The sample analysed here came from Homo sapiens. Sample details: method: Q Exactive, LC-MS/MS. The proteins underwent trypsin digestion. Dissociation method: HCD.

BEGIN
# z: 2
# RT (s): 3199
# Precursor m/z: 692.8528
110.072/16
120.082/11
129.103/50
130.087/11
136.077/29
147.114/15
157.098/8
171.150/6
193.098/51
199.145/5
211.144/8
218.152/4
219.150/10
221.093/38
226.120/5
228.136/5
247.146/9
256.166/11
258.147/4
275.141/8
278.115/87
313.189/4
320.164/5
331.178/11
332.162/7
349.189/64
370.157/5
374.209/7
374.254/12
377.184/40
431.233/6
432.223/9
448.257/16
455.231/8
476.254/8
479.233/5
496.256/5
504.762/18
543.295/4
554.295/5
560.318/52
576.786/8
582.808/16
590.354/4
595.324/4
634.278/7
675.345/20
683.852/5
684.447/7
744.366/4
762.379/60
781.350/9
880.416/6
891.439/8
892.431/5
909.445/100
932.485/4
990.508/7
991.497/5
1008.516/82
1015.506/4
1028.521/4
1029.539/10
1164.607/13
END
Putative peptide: GYGVVFSN[Deamidated]GERAK
Certainty: near certain, 99%
Modified residues: deamidation on N8; Formula: C61H93N17O20; Mass error: +9.2 ppm; Share of listed intensity explained: 84%; Source protein: Cytochrome P450 2A6 (CYP2A6, P11509); Residues whose order the peaks leave open: G1-Y2, G9-E10
What each peak is: 120.082: imm(F); 129.103: y1-H2O; 130.087: y1-NH3; 136.077: imm(Y); 147.114: y1; 157.098: int(GV); 171.150: int(VV-CO); 193.098: a2; 199.145: int(VV); 218.152: y2; 219.150: int(VF-CO); 221.093: b2; 247.146: int(VF); 256.166: int(GVV); 278.115: b3; 320.164: int(YGV); 349.189: a4; 374.254: y3; 377.184: b4; 448.257: a5; 455.231: y8++; 476.254: b5; 504.762: y9++; 543.295: y5-NH3; 554.295: y10++; 560.318: y5; 582.808: y11++; 675.345: y6; 683.852: p-H2O++; 744.366: y7-H2O; 762.379: y7; 891.439: y8-H2O; 909.445: y8; 990.508: y9-H2O; 991.497: y9-NH3; 1008.516: y9; 1164.607: y11